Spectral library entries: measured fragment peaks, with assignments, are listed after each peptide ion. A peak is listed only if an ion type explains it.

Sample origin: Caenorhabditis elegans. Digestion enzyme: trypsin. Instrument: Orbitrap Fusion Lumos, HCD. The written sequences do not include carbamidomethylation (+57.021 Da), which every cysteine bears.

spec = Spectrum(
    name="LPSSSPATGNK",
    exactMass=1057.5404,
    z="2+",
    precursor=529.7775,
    ions={129.1029: (26, "y1-H2O+"), 157.0984: (40, "internal-PS-CO"), 183.1498: (121, "a2+"), 185.0927: (90, "internal-PS"), 211.1448: (90, "b2+"), 261.1579: (28, "y2+"), 318.1767: (43, "y3+"), 359.1569: (40, "internal-PSSS"), 419.2267: (63, "y4+"), 464.2321: (64, "y10-H2O++"), 473.2385: (1000, "y10++"), 570.2883: (28, "y6-NH3+"), 587.3188: (255, "y6+"), 674.3528: (102, "y7+"), 761.3833: (259, "y8+"), 830.4000: (44, "y9-H2O+"), 848.4164: (631, "y9+"), 945.4689: (205, "y10+")}
)
Confidence in the match: almost certain, 99%